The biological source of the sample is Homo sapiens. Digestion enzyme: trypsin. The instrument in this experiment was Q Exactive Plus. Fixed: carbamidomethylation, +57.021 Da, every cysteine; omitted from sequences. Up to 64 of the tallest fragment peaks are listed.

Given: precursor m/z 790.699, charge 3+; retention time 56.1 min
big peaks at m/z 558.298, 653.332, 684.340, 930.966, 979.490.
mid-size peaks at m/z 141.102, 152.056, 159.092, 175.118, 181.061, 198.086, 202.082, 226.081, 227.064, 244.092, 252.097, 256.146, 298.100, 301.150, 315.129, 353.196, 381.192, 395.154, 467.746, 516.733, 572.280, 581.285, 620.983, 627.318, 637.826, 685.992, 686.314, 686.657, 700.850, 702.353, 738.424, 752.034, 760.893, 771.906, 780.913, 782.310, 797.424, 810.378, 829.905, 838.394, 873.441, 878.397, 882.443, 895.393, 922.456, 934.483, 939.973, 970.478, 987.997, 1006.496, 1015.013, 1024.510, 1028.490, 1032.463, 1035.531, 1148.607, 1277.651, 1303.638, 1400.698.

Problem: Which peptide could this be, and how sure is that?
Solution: QDAPPWGSGVELTHLGS[Phospho]PSAQR
How sure: 99%

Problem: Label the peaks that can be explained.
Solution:
mz,ion
979.49,y19-H3PO4^2
558.30,y5
930.97,y18-H3PO4^2
684.34,y7-H3PO4
315.13,b3
797.42,y8-H3PO4
685.99,y19^3
244.09,b2
226.08,b2-H2O
882.44,y17-H3PO4^2
838.39,y16^2
934.48,y9-H3PO4
1028.49,y19^2
301.15,internal GSGV
1035.53,y10-H3PO4
175.12,y1
782.31,y7
298.10,b3-NH3
895.39,y8
227.06,b2-NH3
467.75,y9-H3PO4^2
1277.65,y12-H3PO4
516.73,y9^2
395.15,b4-NH3
1148.61,y11-H3PO4
760.89,y15-H3PO4^2
1032.46,y9
627.32,y6-H3PO4
1015.01,y20-H3PO4^2
202.08,internal GSG
159.09,imm(W)
381.19,internal PPW